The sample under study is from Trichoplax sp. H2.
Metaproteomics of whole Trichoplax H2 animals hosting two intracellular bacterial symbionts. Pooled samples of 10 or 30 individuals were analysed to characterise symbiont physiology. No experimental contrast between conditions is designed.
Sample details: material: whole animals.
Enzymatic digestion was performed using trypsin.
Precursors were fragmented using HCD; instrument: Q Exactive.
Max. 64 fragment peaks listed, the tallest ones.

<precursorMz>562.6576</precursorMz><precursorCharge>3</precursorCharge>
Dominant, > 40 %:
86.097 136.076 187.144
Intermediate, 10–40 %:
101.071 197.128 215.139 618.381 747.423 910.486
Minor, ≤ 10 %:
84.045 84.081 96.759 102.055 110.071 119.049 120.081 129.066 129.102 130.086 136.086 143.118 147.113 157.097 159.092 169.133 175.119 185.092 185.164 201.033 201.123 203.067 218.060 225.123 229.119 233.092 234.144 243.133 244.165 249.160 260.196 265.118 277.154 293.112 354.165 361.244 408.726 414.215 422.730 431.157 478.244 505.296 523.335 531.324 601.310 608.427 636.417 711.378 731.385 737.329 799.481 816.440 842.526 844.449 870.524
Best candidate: GRPVLLYAPSSTSIPK - high, 90%
Mods: none; Monoisotopic mass: 1684.9512 Da; Matched intensity: 32%; Bonds covered: 6 of 15; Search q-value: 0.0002; Observed mass: 1684.951 Da; Order not fixed by the main ion series: G1-L5, P9-I14
Peak assignments: 147.113 y1 | 244.165 y2 | 816.440 y8 | 408.726 y8++ | 523.335 b5 | 636.417 b6 | 799.481 b7 | 870.524 b8 | 129.102 y1-H2O | 130.086 y1-NH3 | 608.427 a6 | 842.526 a8 | 84.081 immonium K-NH3 | 86.097 immonium L/I | 136.076 immonium Y
Probably co-isolated: TLYELGSTLK/2 at m/z 562.81, with 215.139 b2 | 260.196 y2 | 361.244 y3 | 505.296 y5 | 618.381 y6 | 747.423 y7 | 910.486 y8